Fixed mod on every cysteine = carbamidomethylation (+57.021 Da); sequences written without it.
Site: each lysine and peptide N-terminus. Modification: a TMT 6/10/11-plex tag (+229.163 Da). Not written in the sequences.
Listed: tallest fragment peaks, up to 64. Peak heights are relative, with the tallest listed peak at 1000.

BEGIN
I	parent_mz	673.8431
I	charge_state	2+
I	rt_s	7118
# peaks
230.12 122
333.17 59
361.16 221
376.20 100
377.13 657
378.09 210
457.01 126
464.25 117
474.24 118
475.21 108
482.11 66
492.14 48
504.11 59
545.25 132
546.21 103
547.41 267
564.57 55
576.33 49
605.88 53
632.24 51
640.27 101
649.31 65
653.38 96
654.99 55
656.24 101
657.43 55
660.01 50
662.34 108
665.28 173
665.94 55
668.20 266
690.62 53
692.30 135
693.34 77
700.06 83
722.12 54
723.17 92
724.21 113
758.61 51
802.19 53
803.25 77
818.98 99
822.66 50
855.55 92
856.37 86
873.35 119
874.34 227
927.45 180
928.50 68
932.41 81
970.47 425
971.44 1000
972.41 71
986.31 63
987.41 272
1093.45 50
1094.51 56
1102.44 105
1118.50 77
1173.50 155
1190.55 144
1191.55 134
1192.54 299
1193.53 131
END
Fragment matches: 377.13 [y3], 970.47 [b6], 361.16 [b1], 378.09 [y3 iso1], 692.30 [b4], 545.25 [b3], 873.35 [y7], 474.24 [b2], 855.55 [b5], 693.34 [b4 iso1], 986.31 [y8], 333.17 [a1], 802.19 [y6], 492.14 [y4]
Match: MIAFYDMAR
Chance of being right: 99%
Not ruled out: none close
Theoretical neutral mass: 1345.6726 Da
Intensity explained: 28%
Bond coverage: 6 of 8
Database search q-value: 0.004
From protein: V-type proton ATPase catalytic subunit A (ATP6V1A, P38606)
Residues: 544-552
Precursor neutral mass: 1345.672 Da
Order not fixed by the main ion series: M7-R9

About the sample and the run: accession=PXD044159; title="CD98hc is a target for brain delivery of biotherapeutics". The material is from Homo sapiens. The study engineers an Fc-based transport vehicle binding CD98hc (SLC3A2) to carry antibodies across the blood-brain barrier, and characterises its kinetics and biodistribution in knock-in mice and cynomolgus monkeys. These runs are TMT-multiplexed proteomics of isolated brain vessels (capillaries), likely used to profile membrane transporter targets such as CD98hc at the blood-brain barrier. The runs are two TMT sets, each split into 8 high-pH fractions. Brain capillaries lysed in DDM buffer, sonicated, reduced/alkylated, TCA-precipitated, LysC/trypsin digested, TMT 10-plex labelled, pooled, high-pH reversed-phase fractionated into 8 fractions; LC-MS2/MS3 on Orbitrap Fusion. Cleavage enzyme: trypsin. Acquisition details: instrument Orbitrap Fusion, fragmentation CID. Fragment masses are of low resolution, good to about 0.5 m/z.